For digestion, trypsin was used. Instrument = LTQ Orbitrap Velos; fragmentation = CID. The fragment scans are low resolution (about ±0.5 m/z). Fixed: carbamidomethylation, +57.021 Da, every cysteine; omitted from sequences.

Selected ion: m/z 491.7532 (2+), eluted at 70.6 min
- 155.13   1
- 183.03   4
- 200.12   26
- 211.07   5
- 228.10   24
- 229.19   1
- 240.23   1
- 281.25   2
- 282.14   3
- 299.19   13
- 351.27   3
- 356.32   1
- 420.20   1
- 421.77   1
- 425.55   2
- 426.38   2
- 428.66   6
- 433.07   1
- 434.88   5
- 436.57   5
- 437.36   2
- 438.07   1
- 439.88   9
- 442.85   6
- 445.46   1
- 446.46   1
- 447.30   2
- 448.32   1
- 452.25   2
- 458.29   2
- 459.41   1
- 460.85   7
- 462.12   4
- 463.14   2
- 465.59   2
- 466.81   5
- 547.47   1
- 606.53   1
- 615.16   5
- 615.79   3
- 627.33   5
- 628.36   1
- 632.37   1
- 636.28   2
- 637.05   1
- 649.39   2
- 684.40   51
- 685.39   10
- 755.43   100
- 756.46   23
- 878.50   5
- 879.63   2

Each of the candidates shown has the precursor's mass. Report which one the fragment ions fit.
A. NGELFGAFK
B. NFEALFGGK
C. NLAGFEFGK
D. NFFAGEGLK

C = NLAGFEFGK. The counts of b and y ions that match are 2 for A, 2 for B, 10 for C and 2 for D.

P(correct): 0.99
Annotation:
a2+	200.12
b2-NH3+	211.07
b2+	228.10
b3-NH3+	282.14
b3+	299.19
y3+	351.27
y8++	434.88
y5+	627.33
y5+ M+1	628.36
y6+	684.40
y6+ M+1	685.39
y7+	755.43
y7+ M+1	756.46